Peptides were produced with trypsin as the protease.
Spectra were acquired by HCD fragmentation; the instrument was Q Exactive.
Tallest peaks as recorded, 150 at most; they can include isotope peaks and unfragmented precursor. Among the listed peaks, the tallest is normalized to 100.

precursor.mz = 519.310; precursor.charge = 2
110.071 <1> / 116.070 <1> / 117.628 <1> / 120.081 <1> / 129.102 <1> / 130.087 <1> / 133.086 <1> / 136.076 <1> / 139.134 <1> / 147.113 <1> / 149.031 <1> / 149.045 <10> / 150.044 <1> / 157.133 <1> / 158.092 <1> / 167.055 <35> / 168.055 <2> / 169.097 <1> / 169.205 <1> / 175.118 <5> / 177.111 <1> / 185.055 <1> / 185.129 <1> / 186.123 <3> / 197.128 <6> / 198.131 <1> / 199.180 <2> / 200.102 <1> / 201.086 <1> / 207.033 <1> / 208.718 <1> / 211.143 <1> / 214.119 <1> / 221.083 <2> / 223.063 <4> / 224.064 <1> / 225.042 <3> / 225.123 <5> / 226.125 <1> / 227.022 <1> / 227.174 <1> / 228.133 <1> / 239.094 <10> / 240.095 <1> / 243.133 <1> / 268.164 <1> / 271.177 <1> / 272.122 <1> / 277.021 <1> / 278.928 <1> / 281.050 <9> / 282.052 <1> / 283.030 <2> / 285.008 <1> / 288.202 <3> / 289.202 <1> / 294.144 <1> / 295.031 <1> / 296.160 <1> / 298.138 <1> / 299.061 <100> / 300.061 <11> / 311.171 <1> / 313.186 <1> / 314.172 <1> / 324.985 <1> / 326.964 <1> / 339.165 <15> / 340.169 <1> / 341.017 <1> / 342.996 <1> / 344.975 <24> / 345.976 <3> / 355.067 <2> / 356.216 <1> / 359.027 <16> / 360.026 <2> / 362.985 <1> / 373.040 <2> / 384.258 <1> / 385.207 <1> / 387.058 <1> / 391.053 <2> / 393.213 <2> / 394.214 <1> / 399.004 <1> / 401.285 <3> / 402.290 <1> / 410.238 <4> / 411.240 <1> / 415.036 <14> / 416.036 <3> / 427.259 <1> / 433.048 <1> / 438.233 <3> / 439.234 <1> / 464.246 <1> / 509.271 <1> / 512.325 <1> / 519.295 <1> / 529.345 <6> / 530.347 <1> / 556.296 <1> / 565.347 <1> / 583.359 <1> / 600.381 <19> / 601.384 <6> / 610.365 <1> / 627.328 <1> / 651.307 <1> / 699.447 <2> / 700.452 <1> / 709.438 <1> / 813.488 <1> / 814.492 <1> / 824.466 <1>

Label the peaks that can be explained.
175.12 = y1, 288.20 = y2, 401.29 = y3, 529.35 = y4, 600.38 = y5, 699.45 = y6, 813.49 = y7, 225.12 = b2, 339.17 = b3, 438.23 = b4, 509.27 = b5, 158.09 = y1-NH3, 271.18 = y2-NH3, 384.26 = y3-NH3, 583.36 = y5-NH3, 197.13 = a2, 311.17 = a3, 410.24 = a4, 313.19 = internal-AQL, 198.13 = a2 13C, 226.13 = b2 13C, 289.20 = y2 13C, 340.17 = b3 13C, 402.29 = y3 13C, 411.24 = a4 13C, 439.23 = b4 13C, 530.35 = y4 13C, 601.38 = y5 13C, 700.45 = y6 13C, 814.49 = y7 13C

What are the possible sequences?
- [Gln->pyro-Glu]-QLNVAQLLR	0.99

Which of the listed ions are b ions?
b2, b3, b4 and b5.

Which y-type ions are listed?
y1, y2, y3, y4, y5, y6 and y7.

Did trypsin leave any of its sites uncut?
No site was missed.